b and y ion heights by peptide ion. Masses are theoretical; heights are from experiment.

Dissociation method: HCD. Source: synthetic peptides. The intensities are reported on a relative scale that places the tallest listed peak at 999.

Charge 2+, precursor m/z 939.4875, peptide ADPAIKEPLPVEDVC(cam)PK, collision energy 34
147.113	120	y1
187.071	30	b2
244.166	579	y2
284.124	539	b3
355.161	939	b4
404.196	490	y3
468.245	400	b5
472.231	30	y8(2+)
503.265	230	y4
618.292	150	y5
705.869	40	y12(2+)
725.383	260	b7
747.334	140	y6
846.455	120	y15(2+)
935.520	50	b9
943.455	679	y8
1056.539	100	y9
1153.592	999	y10
1282.635	210	y11
1410.730	280	y12
1523.814	20	y13

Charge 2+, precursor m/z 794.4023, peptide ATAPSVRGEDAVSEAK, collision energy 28
147.113	460	y1
173.092	80	b2
218.150	999	y2
244.129	10	b3
347.193	190	y3
434.225	579	y4
435.227	60	b9(2+)
492.741	30	b10(2+)
528.259	130	b11(2+)
533.293	110	y5
577.794	60	b12(2+)
604.330	509	y6
621.310	80	b13(2+)
672.841	719	y13(2+)
683.383	70	b7
685.831	70	b14(2+)
708.360	370	y14(2+)
719.357	80	y7
721.350	50	b15(2+)
758.884	120	y15(2+)
869.448	90	b9
905.421	60	y9
984.474	699	b10
1055.512	290	b11
1061.522	20	y10
1154.580	579	b12
1241.612	220	b13
1247.623	20	y12
1344.675	190	y13
1370.655	839	b14
1415.713	20	y14
1441.692	430	b15

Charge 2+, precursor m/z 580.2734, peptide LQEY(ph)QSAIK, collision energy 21
147.113	80	y1
242.150	549	b2
260.197	50	y2
331.234	20	y3
371.193	90	b3
418.266	40	y4
459.702	20	y7(2+)
523.731	360	y8(2+)
546.325	40	y5
614.222	30	b4
742.281	20	b5
789.354	180	y6
918.397	999	y7
1013.434	70	b8
1046.455	20	y8

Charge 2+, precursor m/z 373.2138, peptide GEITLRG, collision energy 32
187.071	250	b2
232.140	60	y2
345.224	200	y3
446.272	999	y4
559.356	709	y5
670.388	50	b6

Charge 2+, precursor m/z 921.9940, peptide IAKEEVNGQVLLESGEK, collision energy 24
147.113	50	y1
313.223	130	b3
333.177	120	y3
420.209	360	y4
442.266	270	b4
549.251	260	y5
571.309	220	b5
662.336	230	y6
670.377	370	b6
775.420	270	y7
784.420	180	b7
829.933	999	y15(2+)
841.441	70	b8
848.941	60	b16(2+)
865.452	350	y16(2+)
874.488	170	y8
969.500	70	b9
1002.547	70	y9
1059.568	370	y10
1068.568	180	b10
1173.611	579	y11
1181.652	160	b11
1272.679	280	y12
1294.737	160	b12
1401.722	320	y13
1423.779	170	b13
1510.811	30	b14
1530.765	350	y14
1696.875	40	b16

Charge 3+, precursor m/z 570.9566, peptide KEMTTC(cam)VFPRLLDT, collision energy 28
120.066	450	y1
235.092	120	y2
258.145	30	b2
357.711	70	y6(2+)
376.159	30	b6(2+)
389.185	30	b3
425.694	20	b7(2+)
431.245	50	y7(2+)
490.233	50	b4
591.281	80	b5
617.362	20	y5
625.805	60	b10(2+)
682.347	120	b11(2+)
714.414	999	y6
738.889	240	b12(2+)
751.311	330	b6
796.402	400	b13(2+)
850.380	420	b7
861.483	310	y7
960.551	70	y8
997.448	50	b8

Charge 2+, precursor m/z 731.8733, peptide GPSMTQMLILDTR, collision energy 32
155.081	150	b2
175.119	80	y1
242.114	400	b3
276.167	999	y2
373.154	40	b4
391.194	150	y3
474.202	30	b5
504.278	240	y4
617.362	290	y5
703.363	20	y12(2+)
730.446	360	y6
733.301	30	b7
846.385	30	b8
861.486	440	y7
959.469	30	b9
989.545	380	y8
1090.593	569	y9
1221.633	150	y10
1308.665	200	y11

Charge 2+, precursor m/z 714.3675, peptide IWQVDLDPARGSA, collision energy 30
300.171	619	b2
428.229	430	b3
527.298	90	b4
558.299	999	y6
564.786	70	y11(2+)
642.325	70	b5
657.826	60	y12(2+)
673.326	310	y7
786.410	280	y8
901.437	639	y9
1000.506	729	y10
1128.564	509	y11

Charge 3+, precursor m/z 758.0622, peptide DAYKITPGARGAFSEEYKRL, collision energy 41
132.102	50	y1
187.071	210	b2
288.203	110	y2
350.135	70	b3
416.298	70	y3
579.361	270	y4
591.314	120	b5
678.357	40	y11(2+)
708.404	150	y5
742.386	50	y13(2+)
782.891	160	b15(2+)
790.913	639	y14(2+)
837.446	100	y6
841.436	999	y15(2+)
897.979	619	y16(2+)
924.479	100	y7
962.026	260	y17(2+)
1043.558	80	y18(2+)
1071.547	80	y8
1142.584	60	y9
1199.605	150	y10

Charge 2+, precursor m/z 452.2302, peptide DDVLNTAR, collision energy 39
175.119	370	y1
231.061	490	b2
246.156	110	y2
330.130	80	b3
347.204	150	y3
461.247	729	y4
574.331	999	y5
673.399	230	y6

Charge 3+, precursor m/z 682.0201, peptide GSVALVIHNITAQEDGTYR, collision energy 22
244.129	175	b3
315.166	550	b4
428.250	325	b5
434.693	275	y7(2+)
496.251	350	y4
502.798	150	b10(2+)
520.736	275	y9(2+)
553.322	525	b11(2+)
611.278	999	y5
702.829	250	y12(2+)
717.391	275	b14(2+)
740.321	800	y6
759.371	375	y13(2+)
808.905	500	y14(2+)
865.447	750	y15(2+)
868.380	575	y7
900.966	775	y16(2+)
939.417	700	y8
1004.589	450	b10
1040.464	550	y9
1176.674	175	b12

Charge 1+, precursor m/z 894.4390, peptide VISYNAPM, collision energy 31
150.058	30	y1
213.160	200	b2
247.111	999	y2
300.192	160	b3
318.148	170	y3
577.298	60	b5
648.335	260	b6

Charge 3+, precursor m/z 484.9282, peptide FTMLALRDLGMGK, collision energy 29
147.113	80	y1
204.134	160	y2
249.123	140	b2
335.175	30	y3
392.196	30	y4
445.250	50	y8(2+)
480.768	190	y9(2+)
505.280	90	y5
537.310	300	y10(2+)
602.831	999	y11(2+)
653.354	649	y12(2+)
776.408	10	y7
889.492	30	y8
960.530	120	y9
1073.614	70	y10